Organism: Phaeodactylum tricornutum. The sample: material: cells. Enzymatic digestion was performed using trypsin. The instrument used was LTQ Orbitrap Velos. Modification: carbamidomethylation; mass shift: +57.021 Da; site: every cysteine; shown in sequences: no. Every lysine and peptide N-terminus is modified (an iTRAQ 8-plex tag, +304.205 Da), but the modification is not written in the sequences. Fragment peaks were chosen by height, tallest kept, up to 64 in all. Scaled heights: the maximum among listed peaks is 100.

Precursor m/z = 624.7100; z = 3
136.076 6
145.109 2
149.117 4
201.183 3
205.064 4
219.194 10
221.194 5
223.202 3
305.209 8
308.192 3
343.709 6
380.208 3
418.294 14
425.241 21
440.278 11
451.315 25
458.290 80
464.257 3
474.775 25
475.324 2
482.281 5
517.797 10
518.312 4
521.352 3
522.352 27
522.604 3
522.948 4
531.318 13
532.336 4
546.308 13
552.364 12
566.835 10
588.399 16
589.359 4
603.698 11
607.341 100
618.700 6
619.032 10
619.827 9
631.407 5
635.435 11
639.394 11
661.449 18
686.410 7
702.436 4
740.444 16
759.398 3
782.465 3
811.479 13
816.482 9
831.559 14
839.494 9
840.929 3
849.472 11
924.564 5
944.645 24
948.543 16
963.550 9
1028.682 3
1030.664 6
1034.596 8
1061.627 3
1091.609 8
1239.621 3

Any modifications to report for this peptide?
No modification to report.

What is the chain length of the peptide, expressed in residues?
Residue count: 12.

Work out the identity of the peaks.
m/z 451.315: y1 +K
m/z 552.364: y2 +T
m/z 639.394: y3 +S
m/z 740.444: y4 +T
m/z 811.479: y5 +A
m/z 924.564: y6 +I
m/z 686.410: b4
m/z 849.472: b5 +Y
m/z 948.543: b6 +V
m/z 1061.627: b7 +I
m/z 618.700: precursor-H2O+++
m/z 619.032: precursor-NH3+++
m/z 136.076: immonium Y
m/z 305.209: whole tag

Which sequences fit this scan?
VNPAYVIATSTK
Reliability: secure

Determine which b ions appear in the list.
b4, b5, b6 and b7.

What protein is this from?
60S ribosomal protein L6 (PTTT1_LOCUS46281, A0A8J9TCI9), residues 95 to 106.

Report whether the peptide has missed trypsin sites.
The peptide contains none.

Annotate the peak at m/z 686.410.
The m/z 686.410 peak is b4, meaning the first 4 residues (VNPA), charge 1+.